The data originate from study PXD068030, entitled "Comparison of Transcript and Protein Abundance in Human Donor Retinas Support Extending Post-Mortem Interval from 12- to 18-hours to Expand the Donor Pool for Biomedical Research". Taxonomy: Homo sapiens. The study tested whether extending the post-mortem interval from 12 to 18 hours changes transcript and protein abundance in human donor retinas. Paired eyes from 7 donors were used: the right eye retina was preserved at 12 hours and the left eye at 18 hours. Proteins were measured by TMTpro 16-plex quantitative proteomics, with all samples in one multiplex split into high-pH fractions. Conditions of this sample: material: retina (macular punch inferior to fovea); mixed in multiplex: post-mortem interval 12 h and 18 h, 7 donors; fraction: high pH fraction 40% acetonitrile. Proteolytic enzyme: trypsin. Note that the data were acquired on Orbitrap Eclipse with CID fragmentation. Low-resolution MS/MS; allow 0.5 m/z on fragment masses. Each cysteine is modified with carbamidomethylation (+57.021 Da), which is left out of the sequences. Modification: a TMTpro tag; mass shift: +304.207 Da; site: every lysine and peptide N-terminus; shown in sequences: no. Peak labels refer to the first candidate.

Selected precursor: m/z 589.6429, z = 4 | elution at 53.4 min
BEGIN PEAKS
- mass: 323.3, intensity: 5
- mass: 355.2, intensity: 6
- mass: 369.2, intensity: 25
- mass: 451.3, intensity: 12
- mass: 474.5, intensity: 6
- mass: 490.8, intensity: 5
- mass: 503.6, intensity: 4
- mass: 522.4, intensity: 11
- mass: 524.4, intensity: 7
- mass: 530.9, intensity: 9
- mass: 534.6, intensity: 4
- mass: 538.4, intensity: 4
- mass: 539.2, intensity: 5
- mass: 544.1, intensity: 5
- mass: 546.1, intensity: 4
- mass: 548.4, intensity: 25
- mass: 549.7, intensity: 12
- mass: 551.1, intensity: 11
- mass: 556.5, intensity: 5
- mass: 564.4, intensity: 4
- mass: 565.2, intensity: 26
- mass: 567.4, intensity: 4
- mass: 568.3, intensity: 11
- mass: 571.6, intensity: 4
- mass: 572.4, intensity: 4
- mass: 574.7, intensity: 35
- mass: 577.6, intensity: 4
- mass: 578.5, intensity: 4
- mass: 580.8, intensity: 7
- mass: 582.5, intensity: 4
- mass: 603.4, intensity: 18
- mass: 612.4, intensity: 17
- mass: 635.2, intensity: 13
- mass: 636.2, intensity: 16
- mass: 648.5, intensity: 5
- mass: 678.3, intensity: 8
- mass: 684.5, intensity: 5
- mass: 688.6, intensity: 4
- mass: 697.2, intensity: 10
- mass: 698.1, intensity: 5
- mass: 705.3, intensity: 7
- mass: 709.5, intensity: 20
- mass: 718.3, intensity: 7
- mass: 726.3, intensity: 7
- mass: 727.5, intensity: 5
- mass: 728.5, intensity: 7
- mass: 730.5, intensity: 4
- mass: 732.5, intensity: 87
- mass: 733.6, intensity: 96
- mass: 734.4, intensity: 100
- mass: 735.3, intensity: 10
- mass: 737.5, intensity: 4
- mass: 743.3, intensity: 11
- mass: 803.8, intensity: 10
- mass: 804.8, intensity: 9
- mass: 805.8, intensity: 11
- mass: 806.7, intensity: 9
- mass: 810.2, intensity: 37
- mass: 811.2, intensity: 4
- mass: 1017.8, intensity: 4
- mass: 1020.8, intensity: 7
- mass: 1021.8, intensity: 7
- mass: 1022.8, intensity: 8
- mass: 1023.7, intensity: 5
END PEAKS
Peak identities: b1++ = 369.2, y1 = 451.3, b4++ = 530.9, y2 = 548.4, y6++ = 648.5, b7++ = 688.6, a1 = 709.5, b1 = 737.5, y9++ = 810.2
Possible identities:
* KPILDVTKPK - 0.95
PTMs: only the fixed ones; Elemental formula: C85[13C]28H195N17[15N]8O26; Calculated mass: 2354.5407 Da; Error: +0.7 ppm; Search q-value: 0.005; Precursor neutral mass: 2354.542 Da; Residues whose order the peaks leave open: P2-L4, D5-T7